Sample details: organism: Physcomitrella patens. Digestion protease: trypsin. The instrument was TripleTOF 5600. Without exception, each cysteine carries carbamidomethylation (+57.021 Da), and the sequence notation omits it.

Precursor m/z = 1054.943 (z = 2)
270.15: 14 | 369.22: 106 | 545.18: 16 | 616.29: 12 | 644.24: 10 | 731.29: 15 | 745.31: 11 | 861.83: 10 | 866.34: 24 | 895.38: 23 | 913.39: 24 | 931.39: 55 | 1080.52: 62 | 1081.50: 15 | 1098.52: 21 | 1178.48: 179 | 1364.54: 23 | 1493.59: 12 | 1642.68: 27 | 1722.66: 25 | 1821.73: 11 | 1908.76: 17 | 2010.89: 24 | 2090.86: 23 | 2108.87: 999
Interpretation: SLSVGGDEGEPSQSDQS[+79.9663]PPR 0.75; SLSVGGDEGEPSQS[+79.9663]DQSPPR 0.10
Localization is not certain.
Interpreted peaks (first sequence): b3-H2O 270.15 | y3 369.22 | b7 616.29 | y16++ 861.83 | y7 866.34 | b10-H2O 913.39 | b10 931.39 | y10-H3PO4 1080.52 | y10 1178.48 | y12 1364.54 | y13 1493.59 | b17-H3PO4 1642.68 | y16 1722.66 | y17 1821.73 | y18 1908.76 | precursor 2108.87